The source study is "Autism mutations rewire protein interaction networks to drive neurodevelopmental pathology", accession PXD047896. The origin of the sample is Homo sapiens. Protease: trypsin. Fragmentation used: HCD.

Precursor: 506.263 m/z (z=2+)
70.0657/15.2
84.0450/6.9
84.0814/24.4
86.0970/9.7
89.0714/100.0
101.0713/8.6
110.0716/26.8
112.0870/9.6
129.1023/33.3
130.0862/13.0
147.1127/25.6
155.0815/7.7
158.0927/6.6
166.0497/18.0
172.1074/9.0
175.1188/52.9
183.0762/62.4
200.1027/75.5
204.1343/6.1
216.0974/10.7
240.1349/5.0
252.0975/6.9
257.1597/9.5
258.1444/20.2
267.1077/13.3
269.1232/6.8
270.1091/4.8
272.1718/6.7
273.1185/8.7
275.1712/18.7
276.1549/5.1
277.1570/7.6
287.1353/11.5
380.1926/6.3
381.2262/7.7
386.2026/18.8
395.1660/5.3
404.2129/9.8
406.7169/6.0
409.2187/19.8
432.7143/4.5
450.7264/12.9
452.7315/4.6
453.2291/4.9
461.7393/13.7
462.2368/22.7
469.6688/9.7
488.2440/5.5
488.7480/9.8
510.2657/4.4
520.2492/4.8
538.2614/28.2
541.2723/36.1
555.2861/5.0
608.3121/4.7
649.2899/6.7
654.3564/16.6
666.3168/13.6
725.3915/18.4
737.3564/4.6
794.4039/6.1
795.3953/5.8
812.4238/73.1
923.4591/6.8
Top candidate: AQSALHEQK
Match confidence: 0.99
Mods: none
Elemental formula: C42H70N14O15
Calculated monoisotopic mass: 1010.5145 Da
Intensity explained: 63%
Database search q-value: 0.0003
Observed mass: 1010.511 Da
Stretches of unproven order: A1-Q2
Identified fragments:
84.0450 immonium E-H2O
84.0814 immonium K-NH3
86.0970 immonium L/I
101.0713 immonium Q
110.0716 immonium H
129.1023 y1-H2O
130.0862 y1-NH3
147.1127 y1
172.1074 a2
183.0762 b2-NH3
200.1027 b2
216.0974 internal QS
257.1597 y2-H2O
258.1444 y2-NH3
267.1077 internal HE
269.1232 b3-H2O
270.1091 b3-NH3
275.1712 y2
287.1353 b3
380.1926 internal LHE
386.2026 y3-H2O
395.1660 internal HEQ
404.2129 y3
406.7169 y7^2
409.2187 internal SALH
461.7393 y8-H2O^2
462.2368 y8-NH3^2
541.2723 y4
608.3121 b6
654.3564 y5
725.3915 y6
737.3564 b7
795.3953 y7-NH3
812.4238 y7
923.4591 y8-NH3